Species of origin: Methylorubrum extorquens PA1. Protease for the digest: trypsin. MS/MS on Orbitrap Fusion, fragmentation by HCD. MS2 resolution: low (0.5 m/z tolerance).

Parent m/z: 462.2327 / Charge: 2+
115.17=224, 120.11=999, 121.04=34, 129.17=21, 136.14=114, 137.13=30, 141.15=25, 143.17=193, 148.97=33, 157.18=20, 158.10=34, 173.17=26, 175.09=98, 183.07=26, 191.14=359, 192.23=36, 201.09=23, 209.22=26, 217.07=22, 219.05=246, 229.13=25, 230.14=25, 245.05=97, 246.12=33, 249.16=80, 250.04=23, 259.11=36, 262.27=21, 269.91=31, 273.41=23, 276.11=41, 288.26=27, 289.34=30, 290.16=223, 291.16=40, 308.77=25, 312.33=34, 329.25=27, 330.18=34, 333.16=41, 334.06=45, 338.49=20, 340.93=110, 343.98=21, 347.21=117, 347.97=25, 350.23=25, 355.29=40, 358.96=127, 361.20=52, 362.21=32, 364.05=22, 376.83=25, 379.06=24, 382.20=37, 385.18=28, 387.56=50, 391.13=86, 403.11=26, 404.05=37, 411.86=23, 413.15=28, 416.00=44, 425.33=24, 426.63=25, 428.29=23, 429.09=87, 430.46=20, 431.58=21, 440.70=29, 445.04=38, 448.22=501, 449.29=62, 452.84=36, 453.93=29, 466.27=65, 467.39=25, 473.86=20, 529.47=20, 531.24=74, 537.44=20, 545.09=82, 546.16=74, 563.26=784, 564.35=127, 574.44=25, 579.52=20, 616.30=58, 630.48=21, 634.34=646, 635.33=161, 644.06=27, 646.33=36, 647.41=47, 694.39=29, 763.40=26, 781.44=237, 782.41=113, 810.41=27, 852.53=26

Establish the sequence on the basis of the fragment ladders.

Precursor record: m/z 462.2327 | charge 2+ | neutral mass 922.451 Da.

y series | from C-terminus | start H2O + H+ (19.018):
y1 175.09: +156.07 = R
y2 276.11: +101.02 = T
y3 347.21: +71.10 = A
y4 448.22: +101.01 = T
y5 563.26: +115.04 = D
y6 634.34: +71.08 = A
y7 781.44: +147.10 = F
MH+ minus the last y ion: 142.02 = a gap consistent with A + A

b ions, from the N-terminus, starting at a proton (1.007):
b2 143.17: +142.16 = a gap consistent with A + A
b3 290.16: +146.99 = F
b4 361.20: +71.04 = A

Together the steps give [gap 142.16]FADTATR, with each open stretch written as its mass.

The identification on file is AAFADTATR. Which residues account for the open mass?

142.16 = AA (calculated 142.074)
Peptide mass: 922.451 Da (calculated).

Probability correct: 99%
Peak identities:
175.09 → y1
276.11 → y2
347.21 → y3
448.22 → y4
563.26 → y5
634.34 → y6
781.44 → y7
391.13 → y7++
143.17 → b2
290.16 → b3
361.20 → b4
158.10 → y1-NH3
259.11 → y2-NH3
329.25 → y3-H2O
330.18 → y3-NH3
616.30 → y6-H2O
763.40 → y7-H2O
115.17 → a2
120.11 → Imm-F
449.29 → y4 isotope
564.35 → y5 isotope
635.33 → y6 isotope
782.41 → y7 isotope